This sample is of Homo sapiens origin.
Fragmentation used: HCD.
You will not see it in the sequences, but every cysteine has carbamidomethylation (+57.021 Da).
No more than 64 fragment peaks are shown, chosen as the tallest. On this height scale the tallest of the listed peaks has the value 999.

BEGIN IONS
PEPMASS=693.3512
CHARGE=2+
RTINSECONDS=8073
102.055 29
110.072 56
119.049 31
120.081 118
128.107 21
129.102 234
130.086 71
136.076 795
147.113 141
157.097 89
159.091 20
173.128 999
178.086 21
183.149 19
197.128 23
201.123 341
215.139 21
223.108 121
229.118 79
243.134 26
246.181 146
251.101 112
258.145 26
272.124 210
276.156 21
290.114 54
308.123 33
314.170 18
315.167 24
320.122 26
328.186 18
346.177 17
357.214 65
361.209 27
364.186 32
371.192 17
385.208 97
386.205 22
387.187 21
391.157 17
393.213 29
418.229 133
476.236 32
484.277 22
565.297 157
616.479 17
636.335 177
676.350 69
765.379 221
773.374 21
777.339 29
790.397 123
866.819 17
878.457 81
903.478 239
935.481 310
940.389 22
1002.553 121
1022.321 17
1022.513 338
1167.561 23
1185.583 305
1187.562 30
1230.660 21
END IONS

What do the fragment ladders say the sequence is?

The precursor is at m/z 693.3512, its charge is 2+, and its neutral mass is 1384.688 Da.

y fragments, read from the C-terminus, starting with one water and one proton (19.018):
y1 147.113: +128.095 = K
y2 246.181: +99.068 = V
y3 361.209: +115.028 = D
y4 418.229: +57.020 = G
y5 565.297: +147.068 = F
y6 636.335: +71.038 = A
y7 765.379: +129.044 = E
y8 878.457: +113.078 = L/I
y9 935.481: +57.024 = G
y10 1022.513: +87.032 = S
y11 1185.583: +163.070 = Y
From the last y ion to the intact peptide (MH+): 200.11 = a gap (could be L/I + S, or T + V, in either order)

From a start of one proton (1.007), the b ions read from the N-terminal end:
b2 201.123: +200.116 = a gap (could be L/I + S, or T + V, in either order)
b3 364.186: +163.063 = Y

Partial sequence: [200.116]YSGLEAFGDVK. L stands for leucine or isoleucine, which have the same mass.

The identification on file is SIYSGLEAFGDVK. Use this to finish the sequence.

- SI: calculated 200.116, observed 200.116
Peptide mass: 1384.687 Da (calculated).

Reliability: 99%
Fragment ions: 102.06 is Imm-E | 120.08 is Imm-F | 129.10 is y1-H2O | 130.09 is y1-NH3 | 136.08 is Imm-Y | 147.11 is y1 | 173.13 is a2 | 201.12 is b2 | 215.14 is int LE-CO | 223.11 is int YS-CO | 243.13 is int LE | 246.18 is y2 | 251.10 is int YS | 258.15 is int SGL | 272.12 is int GDV | 290.11 is int YSG-H2O | 308.12 is int YSG | 314.17 is int LEA | 320.12 is int FGD | 346.18 is b3-H2O | 361.21 is y3 | 364.19 is b3 | 371.19 is int GLEA | 387.19 is int SGLE | 418.23 is y4 | 565.30 is y5 | 636.34 is y6 | 765.38 is y7 | 878.46 is y8 | 935.48 is y9 | 1022.51 is y10 | 1167.56 is y11-H2O | 1185.58 is y11